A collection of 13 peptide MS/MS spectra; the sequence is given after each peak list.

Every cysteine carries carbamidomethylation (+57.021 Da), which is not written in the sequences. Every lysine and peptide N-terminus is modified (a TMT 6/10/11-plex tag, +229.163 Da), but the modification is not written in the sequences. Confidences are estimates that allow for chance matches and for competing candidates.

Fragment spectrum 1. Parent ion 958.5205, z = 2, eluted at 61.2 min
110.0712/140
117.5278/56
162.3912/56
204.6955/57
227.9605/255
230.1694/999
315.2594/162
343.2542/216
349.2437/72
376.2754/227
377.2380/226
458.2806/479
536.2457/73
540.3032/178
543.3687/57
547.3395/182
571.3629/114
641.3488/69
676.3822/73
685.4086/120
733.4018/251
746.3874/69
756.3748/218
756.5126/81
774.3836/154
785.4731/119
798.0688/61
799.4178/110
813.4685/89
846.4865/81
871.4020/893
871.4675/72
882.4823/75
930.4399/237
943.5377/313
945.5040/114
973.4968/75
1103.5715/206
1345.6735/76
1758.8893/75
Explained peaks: 376.2754 y1 | 547.3395 y3 | 676.3822 y4 | 733.4018 y5 | 846.4865 y6 | 943.5377 y7 | 1103.5715 y8 | 1345.6735 y10 | 343.2542 b1 | 458.2806 b2 | 571.3629 b3 | 685.4086 b4 | 813.4685 b5 | 973.4968 b6 | 315.2594 a1 | 543.3687 a3 | 785.4731 a5 | 945.5040 a6 | 230.1694 whole tag
Putative peptide: IDINQCPLGEGNK
Match confidence: 99%
Modified residues: only the fixed ones
Precursor error: +1.3 ppm
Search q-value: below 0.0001
Protein: MIP05539p (Dmel\CG31195, Q8IN49)
Order not fixed by the main ion series: G11-N12

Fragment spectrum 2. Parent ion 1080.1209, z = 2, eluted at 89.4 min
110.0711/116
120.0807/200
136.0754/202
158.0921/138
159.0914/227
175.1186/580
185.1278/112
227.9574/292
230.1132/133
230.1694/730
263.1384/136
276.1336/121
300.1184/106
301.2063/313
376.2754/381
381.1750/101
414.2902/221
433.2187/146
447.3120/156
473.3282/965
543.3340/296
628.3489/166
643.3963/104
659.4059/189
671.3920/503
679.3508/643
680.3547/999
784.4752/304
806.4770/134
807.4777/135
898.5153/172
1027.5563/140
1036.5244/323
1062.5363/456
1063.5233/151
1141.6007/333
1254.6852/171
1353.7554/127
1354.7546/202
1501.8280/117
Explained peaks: 376.2754 y1 | 473.3282 y2 | 659.4059 y3 | 806.4770 y4 | 301.2063 b1 | 414.2902 b2 | 543.3340 b3 | 671.3920 b4 | 784.4752 b5 | 898.5153 b6 | 1027.5563 b7 | 1141.6007 b8 | 1254.6852 b9 | 1353.7554 b10 | 643.3963 a4 | 120.0807 immonium F | 159.0914 immonium W | 230.1694 whole tag | 807.4777 y4 13C | 1354.7546 b10 13C
Putative peptide: AIEQINENLVFWPK
Match confidence: 99%
Modified residues: only the fixed ones
Precursor error: +3.7 ppm
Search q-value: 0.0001
Protein: Protein MAK16 homolog (Rbm13, Q9W3B2)
Order not fixed by the main ion series: none

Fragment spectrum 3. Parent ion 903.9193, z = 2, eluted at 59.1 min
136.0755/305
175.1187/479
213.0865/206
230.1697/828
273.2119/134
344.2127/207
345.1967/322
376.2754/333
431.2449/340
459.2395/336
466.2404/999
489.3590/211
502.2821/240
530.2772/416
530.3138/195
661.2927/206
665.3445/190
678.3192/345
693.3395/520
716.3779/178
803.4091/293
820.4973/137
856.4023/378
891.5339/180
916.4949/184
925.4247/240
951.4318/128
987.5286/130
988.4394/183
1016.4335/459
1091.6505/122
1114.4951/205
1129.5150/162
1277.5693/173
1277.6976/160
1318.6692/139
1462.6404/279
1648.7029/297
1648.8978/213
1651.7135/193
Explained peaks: 175.1187 y1 | 466.2404 y3 | 678.3192 y5 | 951.4318 y7 | 1114.4951 y8 | 1277.5693 y9 | 1462.6404 y11 | 345.1967 b1 | 459.2395 b2 | 530.2772 b3 | 693.3395 b4 | 856.4023 b5 | 1016.4335 b6 | 1129.5150 b7 | 661.2927 y5-NH3 | 431.2449 a2 | 502.2821 a3 | 665.3445 a4 | 988.4394 a6 | 213.0865 int. PD | 136.0755 immonium Y | 230.1697 whole tag
Putative peptide: DNAYYCIPDYQR
Match confidence: 99%
Modified residues: only the fixed ones
Precursor error: -0.3 ppm
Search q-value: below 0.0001
Order not fixed by the main ion series: P8-D9, Y10-Q11

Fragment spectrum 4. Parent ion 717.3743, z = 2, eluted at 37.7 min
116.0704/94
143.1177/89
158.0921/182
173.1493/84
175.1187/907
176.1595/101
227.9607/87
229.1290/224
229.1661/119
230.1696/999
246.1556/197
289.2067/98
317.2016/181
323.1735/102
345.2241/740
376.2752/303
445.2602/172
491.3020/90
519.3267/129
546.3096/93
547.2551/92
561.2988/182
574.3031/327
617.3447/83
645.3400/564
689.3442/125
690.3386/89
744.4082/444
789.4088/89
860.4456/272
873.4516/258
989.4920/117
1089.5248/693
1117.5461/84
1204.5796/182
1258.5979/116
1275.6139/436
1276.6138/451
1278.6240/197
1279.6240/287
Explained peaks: 175.1187 y1 | 246.1556 y2 | 345.2241 y3 | 561.2988 y5 | 690.3386 y6 | 789.4088 y7 | 860.4456 y8 | 989.4920 y9 | 1117.5461 y10 | 317.2016 b1 | 445.2602 b2 | 574.3031 b3 | 645.3400 b4 | 744.4082 b5 | 873.4516 b6 | 1089.5248 b8 | 158.0921 y1-NH3 | 229.1290 y2-NH3 | 289.2067 a1 | 546.3096 a3 | 617.3447 a4 | 230.1696 whole tag
Putative peptide: SQEAVETDVAR
Match confidence: 99%
Modified residues: only the fixed ones
Precursor error: -1.4 ppm
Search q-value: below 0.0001
Protein: DNA replication licensing factor Mcm3 (Mcm3, Q9XYU1)
Order not fixed by the main ion series: T7-D8

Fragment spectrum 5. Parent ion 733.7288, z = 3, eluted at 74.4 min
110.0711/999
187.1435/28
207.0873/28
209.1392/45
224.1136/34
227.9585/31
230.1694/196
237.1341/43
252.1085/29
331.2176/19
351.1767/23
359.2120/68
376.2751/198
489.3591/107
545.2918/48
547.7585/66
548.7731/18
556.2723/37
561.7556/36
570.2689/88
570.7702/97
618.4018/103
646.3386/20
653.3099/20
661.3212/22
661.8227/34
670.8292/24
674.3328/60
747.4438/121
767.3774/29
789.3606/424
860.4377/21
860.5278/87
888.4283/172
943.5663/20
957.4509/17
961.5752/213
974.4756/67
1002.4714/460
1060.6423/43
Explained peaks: 376.2751 y1 | 489.3591 y2 | 618.4018 y3 | 747.4438 y4 | 860.5278 y5 | 961.5752 y6 | 1060.6423 y7 | 359.2120 b1 | 545.2918 b2 | 674.3328 b3 | 789.3606 b4 | 888.4283 b5 | 1002.4714 b6 | 570.2689 b7^2 | 943.5663 y6-H2O | 561.7556 b7-NH3^2 | 661.3212 b9-H2O^2 | 331.2176 a1 | 646.3386 a3 | 860.4377 a5 | 974.4756 a6 | 209.1392 int. HV-CO | 224.1136 int. NH-CO | 237.1341 int. HV | 252.1085 int. NH | 351.1767 int. VNH | 110.0711 immonium H | 230.1694 whole tag | 570.7702 b7^2 13C | 661.8227 b9-H2O^2 13C
Putative peptide: EWEDVNHVTLEELK
Match confidence: 99%
Modified residues: only the fixed ones
Precursor error: +0.9 ppm
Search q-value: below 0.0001
Protein: Protein peanut (pnut, P40797)
Order not fixed by the main ion series: none

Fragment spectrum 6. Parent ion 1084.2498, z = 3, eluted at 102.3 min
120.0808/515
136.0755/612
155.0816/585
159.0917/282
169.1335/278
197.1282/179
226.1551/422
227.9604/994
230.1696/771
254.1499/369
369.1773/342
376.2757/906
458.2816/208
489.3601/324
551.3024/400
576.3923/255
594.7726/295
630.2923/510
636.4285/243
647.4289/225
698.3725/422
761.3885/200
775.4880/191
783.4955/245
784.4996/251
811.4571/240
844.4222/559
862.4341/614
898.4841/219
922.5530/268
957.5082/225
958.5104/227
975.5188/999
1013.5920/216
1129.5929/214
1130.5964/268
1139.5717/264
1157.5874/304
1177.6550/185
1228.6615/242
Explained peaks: 376.2757 y1 | 489.3601 y2 | 636.4285 y3 | 783.4955 y4 | 1013.5920 y6 | 458.2816 b2 | 761.3885 b5 | 862.4341 b6 | 975.5188 b7 | 1129.5929 b9 | 1228.6615 b10 | 844.4222 b6-H2O | 957.5082 b7-H2O | 155.0816 int. PG | 254.1499 int. PGV | 120.0808 immonium F | 136.0755 immonium Y | 230.1696 whole tag | 958.5104 b7-H2O 13C | 1130.5964 b9 13C
Putative peptide: VESESTLPGVIISQNYQYTEFFLK
Match confidence: 90%
Modified residues: only the fixed ones
Precursor error: +1.9 ppm
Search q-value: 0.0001
Protein: Probable ubiquitin carboxyl-terminal hydrolase FAF (faf, P55824)
Order not fixed by the main ion series: V1-E2, S3-S5, P8-G9, I11-Y18, T19-E20

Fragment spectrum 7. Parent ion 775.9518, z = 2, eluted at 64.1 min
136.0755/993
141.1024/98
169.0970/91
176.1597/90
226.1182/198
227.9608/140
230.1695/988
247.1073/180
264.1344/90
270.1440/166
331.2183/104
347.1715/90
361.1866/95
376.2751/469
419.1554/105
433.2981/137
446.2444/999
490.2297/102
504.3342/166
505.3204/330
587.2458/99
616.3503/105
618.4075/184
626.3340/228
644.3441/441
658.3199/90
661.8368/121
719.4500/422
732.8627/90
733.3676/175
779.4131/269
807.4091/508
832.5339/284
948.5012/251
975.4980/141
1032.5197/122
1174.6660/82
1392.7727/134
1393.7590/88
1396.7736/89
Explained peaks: 376.2751 y1 | 433.2981 y2 | 504.3342 y3 | 1174.6660 y10 | 948.5012 b7 | 230.1695 whole tag
Putative peptide: FGALSENVAGK
Match confidence: 90%
Modified residues: only the fixed ones
Precursor error: +1.3 ppm
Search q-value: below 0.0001
Order not fixed by the main ion series: G2-N7

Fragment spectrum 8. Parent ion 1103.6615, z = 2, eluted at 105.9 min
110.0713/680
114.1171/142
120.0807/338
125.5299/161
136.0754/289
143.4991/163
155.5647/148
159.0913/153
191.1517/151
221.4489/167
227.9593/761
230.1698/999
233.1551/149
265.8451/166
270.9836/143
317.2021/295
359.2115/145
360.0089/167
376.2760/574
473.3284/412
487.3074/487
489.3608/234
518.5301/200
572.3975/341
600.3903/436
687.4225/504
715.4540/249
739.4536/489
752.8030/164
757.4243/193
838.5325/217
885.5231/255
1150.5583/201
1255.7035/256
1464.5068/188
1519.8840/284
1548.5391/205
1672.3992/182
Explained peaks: 376.2760 y1 | 489.3608 y2 | 739.4536 y4 | 1519.8840 y11 | 317.2021 b1 | 487.3074 b3 | 600.3903 b4 | 687.4225 b5 | 885.5231 b7 | 1255.7035 b10 | 572.3975 a4 | 136.0754 immonium Y | 230.1698 whole tag
Putative peptide: SLGLSPTIQELVSYLK
Match confidence: 99%
Modified residues: only the fixed ones
Precursor error: +2.6 ppm
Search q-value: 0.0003
Protein: Myosin-2 essential light chain (Dmel\CG17272, Q9VDI3)
Order not fixed by the main ion series: L2-G3, P6-T7, I8-E10, L11-V12, S13-Y14

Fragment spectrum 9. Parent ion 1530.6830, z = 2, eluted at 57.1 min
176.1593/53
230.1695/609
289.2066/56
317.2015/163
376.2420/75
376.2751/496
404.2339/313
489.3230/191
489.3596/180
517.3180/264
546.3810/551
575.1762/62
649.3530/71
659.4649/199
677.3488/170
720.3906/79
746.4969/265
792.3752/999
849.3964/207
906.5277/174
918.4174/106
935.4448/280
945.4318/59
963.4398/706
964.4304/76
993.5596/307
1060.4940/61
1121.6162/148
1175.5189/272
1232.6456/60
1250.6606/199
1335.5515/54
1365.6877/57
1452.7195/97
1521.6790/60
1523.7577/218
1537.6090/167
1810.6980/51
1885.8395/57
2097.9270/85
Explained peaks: 376.2751 y1 | 489.3596 y2 | 546.3810 y3 | 659.4649 y4 | 746.4969 y5 | 906.5277 y6 | 993.5596 y7 | 1121.6162 y8 | 1250.6606 y9 | 1365.6877 y10 | 1452.7195 y11 | 1523.7577 y12 | 1885.8395 y15 | 2097.9270 y17 | 317.2015 b1 | 404.2339 b2 | 517.3180 b3 | 677.3488 b4 | 792.3752 b5 | 849.3964 b6 | 963.4398 b7 | 1060.4940 b8 | 1175.5189 b9 | 1335.5515 b10 | 1537.6090 b12 | 1810.6980 b15 | 1232.6456 y9-H2O | 945.4318 b7-H2O | 289.2066 a1 | 376.2420 a2 | 489.3230 a3 | 649.3530 a4 | 935.4448 a7 | 1521.6790 p-H2O^2 | 575.1762 int. PDCSD | 230.1695 whole tag
Putative peptide: SSICDGNPDCSDASDEQSCSLGLK
Match confidence: 99%
Modified residues: only the fixed ones
Precursor error: -0.3 ppm
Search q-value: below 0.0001
Protein: Terribly reduced optic lobes, isoform BD (trol, A0ACD4DAU3)
Order not fixed by the main ion series: S11-D12

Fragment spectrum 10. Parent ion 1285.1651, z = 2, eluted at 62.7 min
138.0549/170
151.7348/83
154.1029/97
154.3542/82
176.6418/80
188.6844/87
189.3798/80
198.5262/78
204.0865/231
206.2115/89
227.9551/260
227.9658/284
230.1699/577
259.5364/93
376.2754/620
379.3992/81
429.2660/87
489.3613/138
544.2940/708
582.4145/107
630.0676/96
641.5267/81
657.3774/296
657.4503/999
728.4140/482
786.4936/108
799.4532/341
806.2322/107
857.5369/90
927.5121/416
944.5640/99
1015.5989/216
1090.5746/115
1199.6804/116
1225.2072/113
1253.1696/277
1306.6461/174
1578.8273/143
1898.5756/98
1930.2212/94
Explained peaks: 376.2754 y1 | 489.3613 y2 | 657.4503 y4 | 786.4936 y5 | 857.5369 y6 | 944.5640 y7 | 1015.5989 y8 | 429.2660 b2 | 544.2940 b3 | 657.3774 b4 | 728.4140 b5 | 799.4532 b6 | 927.5121 b7 | 1090.5746 b8 | 1306.6461 b10 | 1199.6804 y10-CH4SO | 1578.8273 y13-CH4SO | 1253.1696 p-CH4SO^2 | 230.1699 whole tag
Putative peptide: AQDLAAQYTDM(+15.99)TASAEPAIK
Match confidence: 99%
Modified residues: oxidation on M11
Precursor error: +0.4 ppm
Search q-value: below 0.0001
Order not fixed by the main ion series: A1-Q2, T9-D10, M11-T12, P17-A18

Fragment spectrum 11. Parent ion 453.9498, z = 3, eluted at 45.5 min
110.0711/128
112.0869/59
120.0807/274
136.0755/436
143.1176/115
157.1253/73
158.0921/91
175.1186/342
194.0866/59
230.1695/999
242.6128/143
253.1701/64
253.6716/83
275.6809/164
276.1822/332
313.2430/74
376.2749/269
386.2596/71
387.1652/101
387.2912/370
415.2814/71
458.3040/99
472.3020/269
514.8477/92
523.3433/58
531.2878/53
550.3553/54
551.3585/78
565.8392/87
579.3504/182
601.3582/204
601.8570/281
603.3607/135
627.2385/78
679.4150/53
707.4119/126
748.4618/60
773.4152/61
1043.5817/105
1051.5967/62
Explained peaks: 175.1186 y1 | 531.2878 y4 | 773.4152 y6 | 415.2814 b3^2 | 472.3020 b4^2 | 158.0921 y1-NH3 | 112.0869 immonium R-NH3 | 230.1695 whole tag
Putative peptide: KIENLER
Match confidence: 90%
Modified residues: only the fixed ones
Precursor error: -0.9 ppm
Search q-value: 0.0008
Protein: Short stop, isoform H (shot, A1Z9J3)
Order not fixed by the main ion series: I2-E3, L5-E6

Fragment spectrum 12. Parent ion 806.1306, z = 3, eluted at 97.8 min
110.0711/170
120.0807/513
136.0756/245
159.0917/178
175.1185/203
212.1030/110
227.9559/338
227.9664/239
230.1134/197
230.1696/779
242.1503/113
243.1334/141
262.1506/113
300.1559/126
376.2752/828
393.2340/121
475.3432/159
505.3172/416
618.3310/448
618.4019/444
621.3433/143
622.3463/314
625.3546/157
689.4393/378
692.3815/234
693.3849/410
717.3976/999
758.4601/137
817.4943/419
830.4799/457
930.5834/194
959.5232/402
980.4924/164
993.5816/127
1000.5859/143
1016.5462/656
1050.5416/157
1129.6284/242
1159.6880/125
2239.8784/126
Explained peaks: 376.2752 y1 | 505.3172 y2 | 618.4019 y3 | 689.4393 y4 | 817.4943 y5 | 930.5834 y6 | 1159.6880 y8 | 618.3310 b4 | 717.3976 b5 | 830.4799 b6 | 959.5232 b7 | 1016.5462 b8 | 1129.6284 b9 | 212.1030 int. QT-H2O | 230.1134 int. QT | 242.1503 int. LQ | 243.1334 int. LE | 300.1559 int. EAV | 230.1696 whole tag
Putative peptide: STEAVLEGLQTQIQALEK
Match confidence: 99%
Modified residues: only the fixed ones
Precursor error: +3.0 ppm
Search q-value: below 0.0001
Protein: Endoplasmic reticulum junction formation protein lunapark (Lnpk, Q7K2N0)
Order not fixed by the main ion series: S1-A4, T11-Q12

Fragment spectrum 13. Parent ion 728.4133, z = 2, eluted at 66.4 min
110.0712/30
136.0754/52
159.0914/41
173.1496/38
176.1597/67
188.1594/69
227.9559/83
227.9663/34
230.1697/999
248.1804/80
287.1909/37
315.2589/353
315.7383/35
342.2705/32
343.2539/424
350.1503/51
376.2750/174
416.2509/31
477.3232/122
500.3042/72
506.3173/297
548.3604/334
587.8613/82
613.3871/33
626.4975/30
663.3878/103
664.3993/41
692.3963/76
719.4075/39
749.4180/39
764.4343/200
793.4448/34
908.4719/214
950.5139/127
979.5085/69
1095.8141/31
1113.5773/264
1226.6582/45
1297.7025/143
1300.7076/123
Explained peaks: 376.2750 y1 | 477.3232 y2 | 548.3604 y3 | 663.3878 y4 | 764.4343 y5 | 950.5139 y6 | 1113.5773 y7 | 343.2539 b1 | 506.3173 b2 | 692.3963 b3 | 793.4448 b4 | 908.4719 b5 | 979.5085 b6 | 315.2589 a1 | 664.3993 a3 | 719.4075 p-H2O^2 | 350.1503 int. YW | 136.0754 immonium Y | 159.0914 immonium W | 230.1697 whole tag
Putative peptide: IYWTDATK
Match confidence: 99%
Modified residues: only the fixed ones
Precursor error: -3.8 ppm
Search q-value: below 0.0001
Protein: Megalin, isoform A (mgl, A8JTM7)
Order not fixed by the main ion series: none

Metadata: Sample species: Drosophila melanogaster. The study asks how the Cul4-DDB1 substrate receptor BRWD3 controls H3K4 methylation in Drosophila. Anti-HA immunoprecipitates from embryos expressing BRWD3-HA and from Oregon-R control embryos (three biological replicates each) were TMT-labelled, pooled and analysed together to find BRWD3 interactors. The sample: material: embryos; time: 18-24 h after egg laying; extract: anti-HA immunoprecipitation; mixed conditions: BRWD3-HA IP and Oregon-R control IP, 3 replicates each. Peptides were generated by digestion with trypsin. These are HCD spectra acquired on Orbitrap Fusion.